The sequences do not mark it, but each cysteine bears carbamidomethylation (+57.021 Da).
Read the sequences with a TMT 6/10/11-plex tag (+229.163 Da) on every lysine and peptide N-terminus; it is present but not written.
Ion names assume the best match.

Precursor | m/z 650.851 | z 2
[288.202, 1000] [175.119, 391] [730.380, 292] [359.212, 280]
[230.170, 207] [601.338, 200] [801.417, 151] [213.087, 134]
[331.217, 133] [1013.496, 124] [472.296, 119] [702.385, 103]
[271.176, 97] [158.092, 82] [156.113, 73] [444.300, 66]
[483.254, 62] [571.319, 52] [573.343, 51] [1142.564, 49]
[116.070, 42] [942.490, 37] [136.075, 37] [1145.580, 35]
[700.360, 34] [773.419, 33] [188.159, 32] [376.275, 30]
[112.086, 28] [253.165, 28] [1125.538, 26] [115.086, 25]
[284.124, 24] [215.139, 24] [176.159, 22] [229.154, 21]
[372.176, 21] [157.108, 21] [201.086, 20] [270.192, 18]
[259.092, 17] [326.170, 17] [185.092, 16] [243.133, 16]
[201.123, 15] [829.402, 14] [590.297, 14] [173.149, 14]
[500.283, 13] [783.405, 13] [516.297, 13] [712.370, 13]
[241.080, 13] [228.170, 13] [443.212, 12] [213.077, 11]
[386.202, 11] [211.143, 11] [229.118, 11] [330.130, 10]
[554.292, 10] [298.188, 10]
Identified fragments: 175.119: y(1) +R, 288.202: y(2) +I, 500.283: y(4) +PD, 571.319: y(5) +A, 700.360: y(6) +E, 829.402: y(7) +E, 942.490: y(8) +I, 359.212: b(1) +E, 472.296: b(2) +I, 601.338: b(3) +E, 730.380: b(4) +E, 801.417: b(5) +A, 1013.496: b(7) +PD, 157.108: y(1)-H2O, 158.092: y(1)-NH3, 270.192: y(2)-H2O, 271.176: y(2)-NH3, 386.202: y(3)-NH3, 483.254: y(4)-NH3, 554.292: y(5)-NH3, 712.370: b(4)-H2O, 783.405: b(5)-H2O, 331.217: a(1), 444.300: a(2), 573.343: a(3), 702.385: a(4), 773.419: a(5), 185.092: PD-CO internal, 201.086: EA internal, 201.123: DI-CO internal, 213.087: PD internal, 215.139: IE-CO internal, 229.118: DI internal, 241.080: EE-H2O internal, 243.133: IE internal, 259.092: EE internal, 284.124: APD internal, 326.170: PDI internal, 330.130: EEA internal, 372.176: IEE internal, 443.212: IEEA internal, 112.086: imm. R-NH3, 230.170: tag ion
Proposed peptide: EIEEAPDIR
Est. probability: 99%
PTMs: only the fixed ones
Intensity explained: 89%
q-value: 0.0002
Protein: RNA polymerase II subunit A C-terminal domain phosphatase (CTDP1, Q9Y5B0)
Species: Homo sapiens
Order taken from the database: P6-D7

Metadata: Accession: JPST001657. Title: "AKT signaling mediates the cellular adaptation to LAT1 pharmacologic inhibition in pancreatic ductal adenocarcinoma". Derived from Homo sapiens. Experimental condition: strain: MIA PaCa-2; material: cells. For digestion, trypsin was used. MS instrument: Q Exactive.